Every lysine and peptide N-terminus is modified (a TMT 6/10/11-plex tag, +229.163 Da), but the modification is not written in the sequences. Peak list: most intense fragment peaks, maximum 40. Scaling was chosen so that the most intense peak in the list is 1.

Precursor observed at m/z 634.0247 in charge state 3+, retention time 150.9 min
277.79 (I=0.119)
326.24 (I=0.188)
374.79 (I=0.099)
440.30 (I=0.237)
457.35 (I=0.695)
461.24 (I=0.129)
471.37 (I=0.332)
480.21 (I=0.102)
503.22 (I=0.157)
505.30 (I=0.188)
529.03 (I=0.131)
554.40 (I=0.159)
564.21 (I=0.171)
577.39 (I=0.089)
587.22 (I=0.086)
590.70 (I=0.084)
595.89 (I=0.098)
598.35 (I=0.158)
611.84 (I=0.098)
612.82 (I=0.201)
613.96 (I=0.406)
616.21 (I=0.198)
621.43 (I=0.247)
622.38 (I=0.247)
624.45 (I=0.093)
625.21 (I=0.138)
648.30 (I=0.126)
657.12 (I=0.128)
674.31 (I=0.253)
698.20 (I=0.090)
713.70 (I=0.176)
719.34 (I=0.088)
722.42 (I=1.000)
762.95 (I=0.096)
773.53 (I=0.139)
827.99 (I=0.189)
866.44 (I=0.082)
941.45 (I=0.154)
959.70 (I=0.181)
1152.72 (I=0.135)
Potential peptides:
1. GAVPPPPNPAVSFPAPR [confident, 99%]
Modified residues: only the fixed ones
Formula: C86[13C]4H139N22[15N]O22
Calculated monoisotopic mass: 1899.0570 Da
Precursor error: -2.5 ppm
Explained intensity: 56%
Bond coverage: 10 of 16
Protein: Protein MAL2 (Mal2, Q8BI08)
Species: Mus musculus
Measured neutral mass: 1899.052 Da
Specificity: one end was not made by the enzyme
Residues whose order the peaks leave open: G1-V3, P7-N8, P14-R17
Peak labels:
277.79 (I=0.119) "unassigned"
326.24 (I=0.188) "y3-NH3 or b5 2+"
374.79 (I=0.099) "unassigned"
440.30 (I=0.237) "y4"
457.35 (I=0.695) "b3"
461.24 (I=0.129) "unassigned"
471.37 (I=0.332) "y9 2+"
480.21 (I=0.102) "b8 2+"
503.22 (I=0.157) "unassigned"
505.30 (I=0.188) "unassigned"
529.03 (I=0.131) "b9 2+"
554.40 (I=0.159) "b4"
564.21 (I=0.171) "unassigned"
577.39 (I=0.089) "unassigned"
587.22 (I=0.086) "y5"
590.70 (I=0.084) "unassigned"
595.89 (I=0.098) "unassigned"
598.35 (I=0.158) "unassigned"
611.84 (I=0.098) "unassigned"
612.82 (I=0.201) "unassigned"
613.96 (I=0.406) "b11 2+"
616.21 (I=0.198) "unassigned"
621.43 (I=0.247) "unassigned"
622.38 (I=0.247) "unassigned"
624.45 (I=0.093) "unassigned"
625.21 (I=0.138) "y12 2+"
648.30 (I=0.126) "unassigned"
657.12 (I=0.128) "unassigned"
674.31 (I=0.253) "y6"
698.20 (I=0.090) "unassigned"
713.70 (I=0.176) "unassigned"
719.34 (I=0.088) "unassigned"
722.42 (I=1.000) "y14 2+"
762.95 (I=0.096) "unassigned"
773.53 (I=0.139) "y7"
827.99 (I=0.189) "unassigned"
866.44 (I=0.082) "unassigned"
941.45 (I=0.154) "y9"
959.70 (I=0.181) "b8"
1152.72 (I=0.135) "y11"

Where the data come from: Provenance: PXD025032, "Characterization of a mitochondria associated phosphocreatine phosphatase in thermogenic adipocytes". This sample is of Mus musculus origin. Adipose tissue lysed in SDS buffer, reduced, alkylated, methanol/chloroform precipitated, Lys-C/trypsin digested, C18 cleanup, TMTpro labelled and pooled, basic pH reversed-phase fractionation, LC-MS on Orbitrap Fusion Lumos. Proteins were cut into peptides with trypsin. Tandem mass spectra were obtained on Orbitrap Fusion Lumos by means of CID fragmentation. The fragment scans are low resolution (about ±0.5 m/z).